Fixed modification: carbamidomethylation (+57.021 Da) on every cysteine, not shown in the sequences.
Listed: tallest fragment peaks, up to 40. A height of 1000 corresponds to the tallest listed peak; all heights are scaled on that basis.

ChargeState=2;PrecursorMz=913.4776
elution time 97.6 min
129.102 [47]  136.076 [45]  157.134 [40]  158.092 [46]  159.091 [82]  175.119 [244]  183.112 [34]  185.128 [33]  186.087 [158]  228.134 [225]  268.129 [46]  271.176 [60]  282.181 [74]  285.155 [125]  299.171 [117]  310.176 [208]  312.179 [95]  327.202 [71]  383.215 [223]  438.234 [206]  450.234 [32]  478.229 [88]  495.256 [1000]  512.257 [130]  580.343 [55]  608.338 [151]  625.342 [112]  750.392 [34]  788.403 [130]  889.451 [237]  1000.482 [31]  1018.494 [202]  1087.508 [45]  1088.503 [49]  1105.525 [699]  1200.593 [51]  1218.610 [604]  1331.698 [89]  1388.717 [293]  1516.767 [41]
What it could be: {"[Gln->pyro-Glu]-QVVQGLLSETYLEAHR": "99%"}
Formula: C81H128N22O26
Matched intensity: 94%
Backbone bonds with an ion: 13 of 15
Protein match: DNA replication licensing factor MCM7 (MCM7, P33993)
Protein positions: 287-302
Organism: Homo sapiens
Labelled peaks: y1 (175.119); y2 (312.179); y3 (383.215); y4 (512.257); y5 (625.342); y6 (788.403); y7 (889.451); y8 (1018.494); y9 (1105.525); y10 (1218.610); y11 (1331.698); y12 (1388.717); y13 (1516.767); b3 (310.176); b4 (438.234); b5 (495.256); b6 (608.338); y1-NH3 (158.092); y8-H2O (1000.482); y9-H2O (1087.508); y9-NH3 (1088.503); y10-H2O (1200.593); b5-NH3 (478.229); a2 (183.112); a3 (282.181); a6 (580.343); int. QG (186.087); int. VQ (228.134); int. VQG (285.155); int. QGL (299.171); int. VVQ (327.202); imm. Y (136.076)

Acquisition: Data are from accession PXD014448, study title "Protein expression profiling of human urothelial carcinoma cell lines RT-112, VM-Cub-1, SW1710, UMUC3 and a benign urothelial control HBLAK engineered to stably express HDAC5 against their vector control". The biological material was derived from Homo sapiens. enzyme=trypsin. MS2 spectra: HCD, acquired on Q Exactive.